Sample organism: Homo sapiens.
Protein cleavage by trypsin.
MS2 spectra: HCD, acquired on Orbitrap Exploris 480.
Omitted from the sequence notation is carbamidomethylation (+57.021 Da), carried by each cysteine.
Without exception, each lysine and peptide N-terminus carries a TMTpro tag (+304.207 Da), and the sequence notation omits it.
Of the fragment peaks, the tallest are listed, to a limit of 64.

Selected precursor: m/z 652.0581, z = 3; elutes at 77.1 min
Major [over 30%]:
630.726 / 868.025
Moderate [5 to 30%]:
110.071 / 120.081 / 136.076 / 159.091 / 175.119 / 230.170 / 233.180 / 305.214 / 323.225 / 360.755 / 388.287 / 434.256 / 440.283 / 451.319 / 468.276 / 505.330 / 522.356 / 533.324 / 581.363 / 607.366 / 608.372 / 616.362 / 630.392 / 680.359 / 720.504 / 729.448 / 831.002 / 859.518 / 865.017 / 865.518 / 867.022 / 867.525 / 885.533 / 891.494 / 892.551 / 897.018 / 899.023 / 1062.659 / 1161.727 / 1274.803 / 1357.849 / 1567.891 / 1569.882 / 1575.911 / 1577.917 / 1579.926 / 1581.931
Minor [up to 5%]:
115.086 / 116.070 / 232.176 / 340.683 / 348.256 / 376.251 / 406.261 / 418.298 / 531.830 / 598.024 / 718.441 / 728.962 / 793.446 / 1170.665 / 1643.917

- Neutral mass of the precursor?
  The neutral mass is 1953.152 Da, from (m/z − 1.00728) × 3.

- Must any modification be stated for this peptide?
  Yes, this peptide carries oxidation on M3.

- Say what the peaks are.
  175.119 [y1], 305.214 [tag ion], 360.755 [y3++], 406.261 [a1], 434.256 [b1], 505.330 [a2], 531.830 [y7++], 533.324 [b2], 581.363 [y8++], 616.362 [b3-CH4SO], 630.726 [p-CH4SO+++], 680.359 [b3], 718.441 [int. IGDK], 720.504 [y3], 729.448 [b4-CH4SO], 793.446 [b4], 885.533 [b6-CH4SO], 892.551 [y5], 1062.659 [y7], 1161.727 [y8], 1170.665 [b9-CH4SO], 1274.803 [y9], 1357.849 [y10-CH4SO]

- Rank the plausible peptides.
  EVM[Oxidation]LVGIGDKIR - secure

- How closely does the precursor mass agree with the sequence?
  That is an error of -2.7 ppm, since the calculated m/z is 652.0599.

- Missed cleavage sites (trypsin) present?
  1 found, after K10.

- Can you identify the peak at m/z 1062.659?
  The peak at m/z 1062.659 is the ion y7, which here means the last 7 residues (GIGDKIR), charge 1+.